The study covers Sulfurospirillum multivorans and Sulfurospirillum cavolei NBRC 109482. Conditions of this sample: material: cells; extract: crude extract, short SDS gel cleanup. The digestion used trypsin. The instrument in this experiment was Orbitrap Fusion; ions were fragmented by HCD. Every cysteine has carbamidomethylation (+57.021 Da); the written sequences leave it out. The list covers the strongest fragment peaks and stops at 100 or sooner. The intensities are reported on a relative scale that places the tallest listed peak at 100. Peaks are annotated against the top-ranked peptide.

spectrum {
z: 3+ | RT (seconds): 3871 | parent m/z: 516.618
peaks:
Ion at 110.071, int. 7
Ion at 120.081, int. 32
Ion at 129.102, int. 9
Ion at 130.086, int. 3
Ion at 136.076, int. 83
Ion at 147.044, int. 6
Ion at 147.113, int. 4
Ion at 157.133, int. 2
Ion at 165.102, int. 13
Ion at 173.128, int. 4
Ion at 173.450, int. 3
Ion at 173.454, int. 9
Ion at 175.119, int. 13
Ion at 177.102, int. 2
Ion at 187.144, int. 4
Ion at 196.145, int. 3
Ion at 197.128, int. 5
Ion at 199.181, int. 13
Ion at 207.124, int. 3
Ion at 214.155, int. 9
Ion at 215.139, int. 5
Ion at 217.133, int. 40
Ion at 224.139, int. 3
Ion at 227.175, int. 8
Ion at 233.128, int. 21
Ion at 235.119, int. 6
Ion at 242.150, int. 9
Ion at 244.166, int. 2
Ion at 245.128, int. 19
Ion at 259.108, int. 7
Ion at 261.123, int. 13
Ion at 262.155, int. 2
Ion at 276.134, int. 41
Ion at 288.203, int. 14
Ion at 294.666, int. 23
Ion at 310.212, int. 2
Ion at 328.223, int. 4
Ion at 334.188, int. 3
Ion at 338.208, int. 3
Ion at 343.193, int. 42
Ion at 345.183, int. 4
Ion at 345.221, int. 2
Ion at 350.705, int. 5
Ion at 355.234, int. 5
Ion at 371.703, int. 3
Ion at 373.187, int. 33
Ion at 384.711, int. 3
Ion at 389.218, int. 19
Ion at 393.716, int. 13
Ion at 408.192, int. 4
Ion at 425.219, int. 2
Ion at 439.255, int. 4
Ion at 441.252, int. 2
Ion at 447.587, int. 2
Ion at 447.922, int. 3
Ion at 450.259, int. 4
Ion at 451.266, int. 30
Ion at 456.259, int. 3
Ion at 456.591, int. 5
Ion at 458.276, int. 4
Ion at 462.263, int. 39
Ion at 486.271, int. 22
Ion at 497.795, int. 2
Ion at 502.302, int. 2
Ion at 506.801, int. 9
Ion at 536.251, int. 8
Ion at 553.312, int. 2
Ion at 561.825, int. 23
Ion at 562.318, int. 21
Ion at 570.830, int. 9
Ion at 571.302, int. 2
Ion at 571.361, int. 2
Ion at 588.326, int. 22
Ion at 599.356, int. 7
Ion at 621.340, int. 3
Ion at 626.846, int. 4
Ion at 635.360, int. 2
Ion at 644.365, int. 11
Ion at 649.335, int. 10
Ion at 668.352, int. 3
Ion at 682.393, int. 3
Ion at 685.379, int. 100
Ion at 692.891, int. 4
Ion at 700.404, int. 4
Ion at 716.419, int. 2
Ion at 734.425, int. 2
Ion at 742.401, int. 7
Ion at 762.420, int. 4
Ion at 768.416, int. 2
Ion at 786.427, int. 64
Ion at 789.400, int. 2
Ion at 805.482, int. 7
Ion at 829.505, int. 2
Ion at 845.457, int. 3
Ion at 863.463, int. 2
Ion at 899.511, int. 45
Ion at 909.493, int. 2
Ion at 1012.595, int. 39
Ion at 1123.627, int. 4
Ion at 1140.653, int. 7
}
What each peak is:
immonium H: 110.071
immonium F: 120.081
immonium Y: 136.076
y(1): 175.119
internal IT-CO: 187.144
internal IT-H2O: 197.128
internal LI-CO: 199.181
internal PH-CO: 207.124
internal QL-CO: 214.155
internal IT: 215.139
internal PF-CO: 217.133
internal LI: 227.175
a(2): 233.128
internal PH: 235.119
internal QL: 242.150
internal PF: 245.128
b(2): 261.123
internal FQ: 276.134
y(2): 288.203
y(4)(2+): 294.666
internal LIT-H2O: 310.212
internal LIT: 328.223
y(5)(2+): 343.193
internal QLI: 355.234
internal PFQ: 373.187
y(6)-H2O(2+): 384.711
internal FQL: 389.218
y(6)(2+): 393.716
b(3): 408.192
y(7)-H2O(2+): 441.252
y(7)(2+): 450.259
y(3): 451.266
y(11)(3+): 462.263
internal PFQL: 486.271
y(8)-H2O(2+): 497.795
internal FQLI: 502.302
y(8)(2+): 506.801
b(4): 536.251
y(9)-H2O(2+): 561.825
y(9)-NH3(2+): 562.318
y(9)(2+): 570.830
y(4)-NH3: 571.302
y(4): 588.326
internal PFQLI: 599.356
a(5): 621.340
y(10)-H2O(2+): 635.360
y(10)(2+): 644.365
b(5): 649.335
y(5)-NH3: 668.352
y(5): 685.379
y(11)(2+): 692.891
internal PFQLIT: 700.404
a(6): 734.425
b(6): 762.420
y(6)-H2O: 768.416
y(6): 786.427
b(7)-H2O: 845.457
b(7): 863.463
y(7): 899.511
y(8): 1012.595
y(9)-NH3: 1123.627
y(9): 1140.653
Peptide call: YPFQLITPHYLR
Probability correct: 0.99
PTMs: none; Chemical formula: C76H110N18O17; Theoretical neutral mass: 1546.8296 Da; Explained intensity: 87%; Cleavages seen: 11 of 11; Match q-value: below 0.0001; Species: Sulfurospirillum multivorans; Neutral mass: 1546.832 Da